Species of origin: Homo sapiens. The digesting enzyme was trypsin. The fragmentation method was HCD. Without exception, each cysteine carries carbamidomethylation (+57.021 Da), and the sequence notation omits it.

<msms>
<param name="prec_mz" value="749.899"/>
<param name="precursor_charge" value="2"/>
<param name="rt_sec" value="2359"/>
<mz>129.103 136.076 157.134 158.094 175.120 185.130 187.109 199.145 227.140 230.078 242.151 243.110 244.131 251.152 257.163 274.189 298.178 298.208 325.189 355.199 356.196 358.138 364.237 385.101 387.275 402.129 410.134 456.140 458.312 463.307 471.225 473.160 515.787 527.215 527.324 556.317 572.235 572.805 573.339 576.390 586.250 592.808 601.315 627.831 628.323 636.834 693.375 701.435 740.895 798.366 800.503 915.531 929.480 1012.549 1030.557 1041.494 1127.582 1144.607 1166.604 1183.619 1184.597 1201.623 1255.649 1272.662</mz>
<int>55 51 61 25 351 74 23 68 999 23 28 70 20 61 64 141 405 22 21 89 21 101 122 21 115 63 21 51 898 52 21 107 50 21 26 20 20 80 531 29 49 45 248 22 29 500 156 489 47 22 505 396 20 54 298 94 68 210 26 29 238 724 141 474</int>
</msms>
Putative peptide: [Acetyl]-AIAGNDDVKDAIVR 0.99
Formula: C63H107N19O23; Share of listed intensity explained: 90%; From protein: Armadillo repeat-containing protein 6 (ARMC6, Q6NXE6); Neutral mass: 1497.783 Da; Order not shown by the fragments: none
Interpreted peaks: 157.134 is IA-CO internal | 158.094 is y1-NH3 | 175.120 is y1 | 185.130 is IA internal | 199.145 is a2 | 227.140 is b2 | 230.078 is ND internal | 242.151 is IAG internal | 243.110 is AGN internal | 244.131 is KD internal | 257.163 is y2-NH3 | 274.189 is y2 | 298.178 is b3 | 355.199 is b4 | 356.196 is IAGN internal | 358.138 is AGND internal | 387.275 is y3 | 402.129 is GNDD internal | 458.312 is y4 | 515.787 is y9++ | 556.317 is y5-NH3 | 572.805 is y10++ | 573.339 is y5 | 592.808 is y11-NH3++ | 601.315 is y11++ | 627.831 is y12-H2O++ | 628.323 is y12-NH3++ | 636.834 is y12++ | 693.375 is y13++ | 701.435 is y6 | 740.895 is prec-H2O++ | 798.366 is b8 | 800.503 is y7 | 915.531 is y8 | 1012.549 is y9-H2O | 1030.557 is y9 | 1041.494 is b10 | 1127.582 is y10-NH3 | 1144.607 is y10 | 1183.619 is y11-H2O | 1184.597 is y11-NH3 | 1201.623 is y11 | 1272.662 is y12